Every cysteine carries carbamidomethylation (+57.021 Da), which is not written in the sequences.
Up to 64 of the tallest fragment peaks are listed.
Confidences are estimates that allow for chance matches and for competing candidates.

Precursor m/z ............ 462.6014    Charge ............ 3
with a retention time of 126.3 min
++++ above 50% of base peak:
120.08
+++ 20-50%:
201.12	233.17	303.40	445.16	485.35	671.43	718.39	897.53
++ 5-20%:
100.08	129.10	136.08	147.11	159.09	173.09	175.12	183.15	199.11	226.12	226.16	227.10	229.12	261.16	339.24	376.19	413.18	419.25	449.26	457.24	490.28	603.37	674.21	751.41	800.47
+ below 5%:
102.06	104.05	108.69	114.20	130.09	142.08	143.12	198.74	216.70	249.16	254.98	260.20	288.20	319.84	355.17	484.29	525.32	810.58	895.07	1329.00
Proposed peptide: FIDLPEWPKLK - 0.99
Calculated monoisotopic mass: 1384.7755 Da | Matched intensity: 61% | Bonds covered: 8 of 10 | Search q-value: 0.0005 | Protein match: Carboxylic ester hydrolase (alpha-Est7, Q9VIB5) | Location: 548-558 | Measured neutral mass: 1384.782 Da | Order not fixed by the main ion series: F1-I2, P8-K9
Peak labels: imm E at 102.06, imm F at 120.08, y1-H2O at 129.10, y1-NH3 at 130.09, y1 at 147.11, imm W at 159.09, internal PE-CO at 199.11, internal ID-CO at 201.12, internal PK at 226.16, internal PE at 227.10, internal ID at 229.12, a2 at 233.17, y2 at 260.20, b2 at 261.16, internal PKL at 339.24, b3 at 376.19, internal PEW at 413.18, y7^2 at 449.26, y4 at 485.35, internal WPKL at 525.32, y5 at 671.43, internal PEWPKL at 751.41, y6 at 800.47, y7 at 897.53

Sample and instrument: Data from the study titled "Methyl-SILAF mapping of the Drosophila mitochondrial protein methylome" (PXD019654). The biological material was derived from Drosophila melanogaster. The sample was digested using trypsin. Fragmentation was carried out by HCD.